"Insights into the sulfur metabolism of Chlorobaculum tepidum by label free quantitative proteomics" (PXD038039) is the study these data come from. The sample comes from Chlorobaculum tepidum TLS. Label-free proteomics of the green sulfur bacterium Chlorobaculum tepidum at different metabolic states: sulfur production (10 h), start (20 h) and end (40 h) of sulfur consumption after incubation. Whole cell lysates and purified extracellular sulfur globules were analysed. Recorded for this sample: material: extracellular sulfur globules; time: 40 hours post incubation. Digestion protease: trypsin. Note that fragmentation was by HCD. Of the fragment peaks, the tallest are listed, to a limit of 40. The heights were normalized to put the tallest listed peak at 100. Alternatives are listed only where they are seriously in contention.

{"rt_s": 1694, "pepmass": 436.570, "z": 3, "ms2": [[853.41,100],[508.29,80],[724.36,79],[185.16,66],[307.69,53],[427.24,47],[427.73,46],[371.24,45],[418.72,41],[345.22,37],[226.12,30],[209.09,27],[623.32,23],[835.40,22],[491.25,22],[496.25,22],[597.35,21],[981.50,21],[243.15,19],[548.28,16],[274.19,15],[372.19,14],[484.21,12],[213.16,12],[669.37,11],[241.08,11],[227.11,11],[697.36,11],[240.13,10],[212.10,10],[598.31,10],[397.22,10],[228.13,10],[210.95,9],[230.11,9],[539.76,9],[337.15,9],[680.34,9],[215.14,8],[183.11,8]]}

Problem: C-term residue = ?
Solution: Arginine [R].

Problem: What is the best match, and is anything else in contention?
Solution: VLNKETDYAVR, 0.99

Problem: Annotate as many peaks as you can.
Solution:
* 185.16 = a2
* 213.16 = b2
* 228.13 = internal-LN
* 243.15 = internal-NK
* 274.19 = y2
* 345.22 = y3
* 372.19 = internal-NKE
* 491.25 = y8²⁺
* 508.29 = y4
* 539.76 = y9-NH3²⁺
* 548.28 = y9²⁺
* 623.32 = y5
* 724.36 = y6
* 835.40 = y7-H2O
* 853.41 = y7
* 981.50 = y8

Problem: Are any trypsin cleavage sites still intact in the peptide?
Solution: missed=1; after K4.

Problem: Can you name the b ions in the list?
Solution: b2.

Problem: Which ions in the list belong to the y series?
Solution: y2, y3, y4, y5, y6, y7, y8 and y9.

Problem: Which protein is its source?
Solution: Rrf2 family protein (CT1702, Q8KBT1), residues 3 to 13.